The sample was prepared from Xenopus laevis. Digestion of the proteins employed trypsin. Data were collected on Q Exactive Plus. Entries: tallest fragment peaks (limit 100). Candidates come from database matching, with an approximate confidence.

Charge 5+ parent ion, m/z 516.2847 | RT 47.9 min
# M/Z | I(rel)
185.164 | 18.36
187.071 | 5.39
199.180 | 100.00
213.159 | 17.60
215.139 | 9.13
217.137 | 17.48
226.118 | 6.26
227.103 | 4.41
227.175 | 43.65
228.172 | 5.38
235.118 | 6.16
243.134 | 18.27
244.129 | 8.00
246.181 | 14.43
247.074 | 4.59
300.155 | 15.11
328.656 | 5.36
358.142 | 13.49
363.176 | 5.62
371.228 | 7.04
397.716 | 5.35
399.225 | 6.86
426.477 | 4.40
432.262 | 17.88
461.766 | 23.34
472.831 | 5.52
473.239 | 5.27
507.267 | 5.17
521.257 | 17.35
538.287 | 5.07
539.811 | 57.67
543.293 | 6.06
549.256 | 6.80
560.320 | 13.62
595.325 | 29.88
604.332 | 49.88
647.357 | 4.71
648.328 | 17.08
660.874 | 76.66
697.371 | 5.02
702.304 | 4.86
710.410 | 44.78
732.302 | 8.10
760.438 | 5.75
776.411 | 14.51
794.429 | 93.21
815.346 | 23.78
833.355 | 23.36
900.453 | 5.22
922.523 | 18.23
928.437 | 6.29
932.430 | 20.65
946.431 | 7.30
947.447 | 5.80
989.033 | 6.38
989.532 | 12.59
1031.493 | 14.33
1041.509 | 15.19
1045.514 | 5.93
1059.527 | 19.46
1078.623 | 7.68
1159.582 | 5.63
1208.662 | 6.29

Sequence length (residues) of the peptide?
Residue count: 22.

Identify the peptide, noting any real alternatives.
ILMDKPEMTVVLEGVKPHQWVK - secure

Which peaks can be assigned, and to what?
199.18 is a2 | 794.43 is y6 | 660.87 is y11²⁺ | 539.81 is y9²⁺ | 604.33 is y10²⁺ | 710.41 is y12²⁺ | 227.18 is b2 | 595.33 is b16³⁺ | 461.77 is y7²⁺ | 1059.53 is b9 | 185.16 is int. VL-CO | 243.13 is int. LE | 922.52 is y7 | 432.26 is y3 | 213.16 is int. VL | 521.26 is b9-H2O²⁺ | 648.33 is int. PHQWV | 1041.51 is b9-H2O | 300.16 is int. LEG | 246.18 is y2 | 560.32 is y4 | 358.14 is int. PEM | 989.53 is y17²⁺ iso1 | 215.14 is int. LE-CO | 244.13 is int. DK | 1078.62 is y9 | 399.23 is int. VLEG | 549.26 is int. PHQW | 989.03 is y17²⁺ | 235.12 is int. PH | 543.29 is y4-NH3 | 363.18 is int. PHQ | 187.07 is int. EG | 228.17 is y2-H2O | 397.72 is y6²⁺ | 473.24 is b4 | 697.37 is y5 | 247.07 is int. MD | 227.10 is int. PE

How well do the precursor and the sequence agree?
The calculated m/z is 516.2845, so the error is +0.5 ppm.

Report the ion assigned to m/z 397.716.
m/z 397.716 is due to y6²⁺, that is, the last 6 residues (PHQWVK), charge 2+.